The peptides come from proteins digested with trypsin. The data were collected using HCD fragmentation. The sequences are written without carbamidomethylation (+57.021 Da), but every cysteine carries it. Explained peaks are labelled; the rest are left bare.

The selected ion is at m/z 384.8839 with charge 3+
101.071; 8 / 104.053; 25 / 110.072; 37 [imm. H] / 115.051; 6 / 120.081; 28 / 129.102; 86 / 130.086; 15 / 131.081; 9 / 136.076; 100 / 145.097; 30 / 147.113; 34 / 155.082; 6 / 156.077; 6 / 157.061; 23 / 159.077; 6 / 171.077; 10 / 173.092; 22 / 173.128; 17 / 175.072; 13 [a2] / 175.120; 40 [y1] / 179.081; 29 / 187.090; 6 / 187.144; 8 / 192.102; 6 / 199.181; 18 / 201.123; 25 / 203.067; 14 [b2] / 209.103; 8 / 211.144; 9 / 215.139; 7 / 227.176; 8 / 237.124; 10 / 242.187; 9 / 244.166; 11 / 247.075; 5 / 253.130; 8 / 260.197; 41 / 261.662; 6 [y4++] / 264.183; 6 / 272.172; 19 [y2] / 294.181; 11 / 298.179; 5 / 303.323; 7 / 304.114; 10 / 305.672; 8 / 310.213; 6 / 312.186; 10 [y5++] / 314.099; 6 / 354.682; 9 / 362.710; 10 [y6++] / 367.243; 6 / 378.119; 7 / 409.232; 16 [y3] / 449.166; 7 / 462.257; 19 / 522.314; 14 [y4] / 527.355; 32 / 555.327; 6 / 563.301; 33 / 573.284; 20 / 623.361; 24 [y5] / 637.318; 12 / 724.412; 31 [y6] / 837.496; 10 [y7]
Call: SDILTTIHPR
Confidence: confident
Other possibilities: -
Modified residues: none; Precursor error: -0.0 ppm; Explained intensity: 22%; Bonds covered: 8 of 9; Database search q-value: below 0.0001; Precursor neutral mass: 1151.630 Da